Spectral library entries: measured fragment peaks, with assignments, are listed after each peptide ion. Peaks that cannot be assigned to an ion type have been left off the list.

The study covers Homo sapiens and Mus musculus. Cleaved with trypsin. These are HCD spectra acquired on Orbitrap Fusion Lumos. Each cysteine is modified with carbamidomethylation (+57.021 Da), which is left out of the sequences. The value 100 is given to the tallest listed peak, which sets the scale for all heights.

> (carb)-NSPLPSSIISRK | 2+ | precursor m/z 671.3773
- 147.11 = 7 (y1+)
- 158.06 = 3 (b1+)
- 183.15 = 12 (int(PL-CO))
- 185.09 = 3 (int(SP))
- 201.12 = 4 (int(SI))
- 211.14 = 8 (int(PL))
- 227.08 = 6 (b2-H2O+)
- 227.18 = 4 (int(II))
- 245.09 = 9 (b2+)
- 298.18 = 5 (int(SPL))
- 324.13 = 13 (b3-H2O+)
- 325.11 = 8 (b3-NH3+)
- 342.14 = 7 (b3+)
- 390.25 = 5 (y3+)
- 437.22 = 3 (b4-H2O+)
- 444.27 = 25 (y8++)
- 455.23 = 4 (b4+)
- 503.33 = 7 (y4+)
- 549.34 = 18 (y10++)
- 549.84 = 20 (y10++ iso1)
- 592.85 = 12 (y11++)
- 593.36 = 12 (y11++ iso1)
- 662.37 = 3 (parent-H2O++)
- 662.87 = 13 (parent-NH3++)
- 703.45 = 6 (y6+)
- 790.48 = 5 (y7+)
- 887.53 = 100 (y8+)
- 1000.61 = 7 (y9+)
- 1097.67 = 16 (y10+)
Probability correct: 85%